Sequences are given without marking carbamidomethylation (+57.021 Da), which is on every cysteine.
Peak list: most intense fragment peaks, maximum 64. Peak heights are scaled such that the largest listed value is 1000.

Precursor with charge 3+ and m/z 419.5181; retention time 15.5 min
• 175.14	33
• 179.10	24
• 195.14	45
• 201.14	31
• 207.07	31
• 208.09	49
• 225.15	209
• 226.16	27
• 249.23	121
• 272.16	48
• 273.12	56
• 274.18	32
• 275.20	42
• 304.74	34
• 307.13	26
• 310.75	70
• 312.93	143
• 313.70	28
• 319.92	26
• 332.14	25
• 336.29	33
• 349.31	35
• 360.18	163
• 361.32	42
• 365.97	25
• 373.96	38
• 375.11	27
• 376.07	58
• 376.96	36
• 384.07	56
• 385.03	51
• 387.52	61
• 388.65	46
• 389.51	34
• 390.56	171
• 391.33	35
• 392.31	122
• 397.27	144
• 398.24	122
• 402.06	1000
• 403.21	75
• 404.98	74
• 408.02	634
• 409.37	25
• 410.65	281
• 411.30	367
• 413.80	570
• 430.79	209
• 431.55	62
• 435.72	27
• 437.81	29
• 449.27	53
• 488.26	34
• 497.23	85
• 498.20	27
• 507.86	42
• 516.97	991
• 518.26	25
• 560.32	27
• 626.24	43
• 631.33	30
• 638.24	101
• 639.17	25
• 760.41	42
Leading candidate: SHGDYAEHGQR
Conf.: almost certain, 99%
Modified residues: none | Chemical formula: C51H73N19O19 | Precursor mass error: -0.4 ppm | Bonds covered: 8 of 10 | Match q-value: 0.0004 | Taxon: Escherichia coli
Peak assignments: 175.14 = y1, 225.15 = b2, 249.23 = y4++, 360.18 = y3, 361.32 = y3 isotope, 390.56 = y10+++, 397.27 = b4, 413.80 = parent-H2O+++, 430.79 = y7++, 497.23 = y4, 498.20 = y4 isotope, 516.97 = y9++, 560.32 = b5, 626.24 = y5, 631.33 = b6, 760.41 = b7

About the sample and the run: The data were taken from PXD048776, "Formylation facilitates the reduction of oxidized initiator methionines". Species of origin: Escherichia coli. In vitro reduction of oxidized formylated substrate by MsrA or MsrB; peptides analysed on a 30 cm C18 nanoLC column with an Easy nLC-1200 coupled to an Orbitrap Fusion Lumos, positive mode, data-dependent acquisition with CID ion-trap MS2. Sample conditions: method: C18 nanoLC, Orbitrap Fusion Lumos, positive mode, DDA CID. Enzyme used for proteolysis: trypsin. The data were collected using CID fragmentation. Expect fragment mass errors of up to 0.5 m/z.